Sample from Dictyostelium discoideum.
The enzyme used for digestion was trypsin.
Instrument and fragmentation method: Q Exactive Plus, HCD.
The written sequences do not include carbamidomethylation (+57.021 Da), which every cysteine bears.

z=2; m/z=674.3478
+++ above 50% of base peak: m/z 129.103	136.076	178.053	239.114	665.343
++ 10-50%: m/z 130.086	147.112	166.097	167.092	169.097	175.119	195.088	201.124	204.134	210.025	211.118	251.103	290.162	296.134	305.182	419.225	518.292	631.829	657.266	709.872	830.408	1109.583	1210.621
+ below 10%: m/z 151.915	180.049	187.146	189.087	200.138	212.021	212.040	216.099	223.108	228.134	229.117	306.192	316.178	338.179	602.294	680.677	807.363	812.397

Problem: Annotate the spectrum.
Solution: 129.103 (y1-H2O+); 130.086 (y1-NH3+); 136.076 (Y immonium); 147.112 (y1+); 201.124 (internal LS); 204.134 (y2+); 211.118 (a2+); 216.099 (internal NT); 223.108 (internal SY-CO); 229.117 (internal LD); 239.114 (b2+); 251.103 (internal SY); 305.182 (y3+); 419.225 (y4+); 518.292 (y5+); 602.294 (b5+); 665.343 (precursor-H2O++); 812.397 (b7-H2O+); 830.408 (b7+); 1109.583 (y10+); 1210.621 (y11+)

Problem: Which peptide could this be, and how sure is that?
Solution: HTLSYLDVNTGK
P(correct): 99%